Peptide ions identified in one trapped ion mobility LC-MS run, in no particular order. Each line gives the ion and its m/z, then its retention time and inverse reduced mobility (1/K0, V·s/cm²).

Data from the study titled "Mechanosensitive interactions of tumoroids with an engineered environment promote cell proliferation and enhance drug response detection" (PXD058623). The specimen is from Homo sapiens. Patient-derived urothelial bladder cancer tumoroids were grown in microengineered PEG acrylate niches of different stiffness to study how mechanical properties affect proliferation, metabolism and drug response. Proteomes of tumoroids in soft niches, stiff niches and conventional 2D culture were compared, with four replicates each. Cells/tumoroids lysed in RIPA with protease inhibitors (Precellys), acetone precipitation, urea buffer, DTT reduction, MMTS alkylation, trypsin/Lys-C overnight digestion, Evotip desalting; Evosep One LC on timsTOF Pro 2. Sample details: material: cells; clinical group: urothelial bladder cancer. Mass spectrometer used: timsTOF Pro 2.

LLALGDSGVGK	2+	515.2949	23.6	0.824
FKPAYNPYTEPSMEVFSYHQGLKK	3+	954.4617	28.4	1.142
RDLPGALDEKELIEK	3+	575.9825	22.1	0.856
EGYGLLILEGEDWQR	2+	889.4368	40.1	1.107
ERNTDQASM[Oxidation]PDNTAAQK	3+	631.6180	5.5	0.794
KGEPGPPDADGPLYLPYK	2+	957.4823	28.1	1.117
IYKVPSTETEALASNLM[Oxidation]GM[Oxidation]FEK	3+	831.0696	33.0	1.044
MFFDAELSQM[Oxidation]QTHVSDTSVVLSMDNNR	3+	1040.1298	37.4	1.198
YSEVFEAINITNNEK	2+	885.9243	32.7	1.065
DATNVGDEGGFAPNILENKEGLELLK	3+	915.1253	37.6	0.988
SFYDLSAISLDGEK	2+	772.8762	35.8	1.001
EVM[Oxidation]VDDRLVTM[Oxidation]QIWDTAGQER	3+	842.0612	32.9	1.018
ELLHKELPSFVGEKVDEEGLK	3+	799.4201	27.1	1.041
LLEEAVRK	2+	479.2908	10.8	0.804
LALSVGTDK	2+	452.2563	18.5	0.782
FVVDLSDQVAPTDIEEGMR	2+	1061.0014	36.1	1.199
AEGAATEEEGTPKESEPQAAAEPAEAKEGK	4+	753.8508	10.2	0.984
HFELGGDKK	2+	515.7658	8.5	0.819
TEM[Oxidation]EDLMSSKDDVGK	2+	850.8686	13.3	1.031
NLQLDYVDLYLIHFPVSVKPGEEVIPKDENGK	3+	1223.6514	40.6	1.189
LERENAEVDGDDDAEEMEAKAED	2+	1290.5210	17.0	1.223
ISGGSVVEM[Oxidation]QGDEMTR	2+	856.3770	16.6	0.999
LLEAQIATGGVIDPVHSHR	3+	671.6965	26.3	0.879
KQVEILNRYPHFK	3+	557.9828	18.2	0.810
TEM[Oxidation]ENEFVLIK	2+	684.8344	29.5	0.971
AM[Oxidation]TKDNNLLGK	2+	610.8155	9.2	0.899
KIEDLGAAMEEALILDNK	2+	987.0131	38.4	1.143
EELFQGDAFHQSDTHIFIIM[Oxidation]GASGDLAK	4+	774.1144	34.5	0.958
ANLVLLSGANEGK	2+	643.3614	26.5	0.927
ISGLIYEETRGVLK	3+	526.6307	29.4	0.803
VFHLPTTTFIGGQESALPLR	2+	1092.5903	36.8	1.203